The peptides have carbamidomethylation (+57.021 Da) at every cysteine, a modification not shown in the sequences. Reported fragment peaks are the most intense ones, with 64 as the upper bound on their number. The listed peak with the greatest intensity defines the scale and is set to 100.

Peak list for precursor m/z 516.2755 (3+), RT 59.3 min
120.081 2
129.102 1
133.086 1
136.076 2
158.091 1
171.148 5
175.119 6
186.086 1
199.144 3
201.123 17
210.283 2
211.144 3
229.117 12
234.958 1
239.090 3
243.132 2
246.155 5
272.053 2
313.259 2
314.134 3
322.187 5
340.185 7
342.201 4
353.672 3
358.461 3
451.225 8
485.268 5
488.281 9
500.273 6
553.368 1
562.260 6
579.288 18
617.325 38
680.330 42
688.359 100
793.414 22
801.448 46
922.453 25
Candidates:
1) VVSEPLELTQEFR, secure, 99%
Modified residues: none
Chemical formula: C69H111N17O23
Mass error: +0.5 ppm
Cleavages seen: 8 of 12
Precursor neutral mass: 1545.805 Da
Identified fragments:
- immonium F, 120.08
- y1-NH3, 158.09
- a2, 171.15
- y1, 175.12
- b2, 199.14
- internal SEP, 314.13
- y2, 322.19
- internal EPL, 340.19
- y3, 451.23
- y4-NH3, 562.26
- y4, 579.29
- y5, 680.33
- y6, 793.41
- y7, 922.45
Probably mixed in: DLLAEIEAR [z=2] - b2 229.12, y2 246.16, b3 342.20, y4 488.28, y5 617.33, y6 688.36, y7 801.45

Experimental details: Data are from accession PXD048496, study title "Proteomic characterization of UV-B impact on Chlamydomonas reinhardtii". The sample was prepared from Chlamydomonas reinhardtii. Cells disrupted with glass beads; membrane-enriched pellet solubilized in SDS/Laemmli, stacked in NuPAGE gel, in-gel trypsin digestion; nanoLC-MS/MS on a C18 column with 120-min gradient, Q Exactive HF, label-free. The sample: material: cells, membrane-enriched pellet; treatment: UV-B; time: 16 h; medium: High Salt Medium. The peptides result from digestion with trypsin. Spectrometer: Q Exactive HF.